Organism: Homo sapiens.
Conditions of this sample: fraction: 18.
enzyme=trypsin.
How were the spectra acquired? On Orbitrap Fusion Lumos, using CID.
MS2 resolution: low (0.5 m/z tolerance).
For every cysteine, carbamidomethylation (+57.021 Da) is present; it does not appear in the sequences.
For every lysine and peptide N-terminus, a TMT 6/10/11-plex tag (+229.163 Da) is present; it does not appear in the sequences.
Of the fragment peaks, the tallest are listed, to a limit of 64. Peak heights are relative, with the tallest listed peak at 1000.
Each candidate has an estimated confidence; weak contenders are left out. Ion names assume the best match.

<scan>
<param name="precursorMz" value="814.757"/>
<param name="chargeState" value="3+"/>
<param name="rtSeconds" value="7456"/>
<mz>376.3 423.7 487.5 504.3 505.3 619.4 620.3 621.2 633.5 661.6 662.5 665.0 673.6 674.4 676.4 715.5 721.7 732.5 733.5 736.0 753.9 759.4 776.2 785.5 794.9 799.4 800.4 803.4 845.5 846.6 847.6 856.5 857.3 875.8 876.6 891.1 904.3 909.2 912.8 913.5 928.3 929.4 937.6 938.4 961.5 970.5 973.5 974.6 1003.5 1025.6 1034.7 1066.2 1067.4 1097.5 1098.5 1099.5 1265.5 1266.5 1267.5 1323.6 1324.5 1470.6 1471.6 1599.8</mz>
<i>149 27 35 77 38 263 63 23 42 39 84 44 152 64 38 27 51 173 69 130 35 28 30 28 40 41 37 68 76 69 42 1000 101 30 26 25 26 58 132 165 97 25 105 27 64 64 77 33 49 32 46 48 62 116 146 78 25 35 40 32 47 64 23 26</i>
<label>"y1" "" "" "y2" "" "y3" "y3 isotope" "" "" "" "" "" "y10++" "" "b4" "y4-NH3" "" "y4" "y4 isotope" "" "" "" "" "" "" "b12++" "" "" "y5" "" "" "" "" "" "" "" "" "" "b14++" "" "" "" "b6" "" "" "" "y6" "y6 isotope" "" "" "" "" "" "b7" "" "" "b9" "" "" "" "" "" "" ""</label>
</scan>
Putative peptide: IGFECTCPAGFQLLDQK
Estimated probability: 0.99
Modifications: only the fixed ones
Theoretical neutral mass: 2441.2489 Da
Backbone bonds with an ion: 10 of 16
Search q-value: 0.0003
Source protein: Low-density lipoprotein receptor-related protein 8 (LRP8, Q14114)
Precursor neutral mass: 2441.249 Da
Order not fixed by the main ion series: I1-E4, C5-T6, P8-A9, G10-F11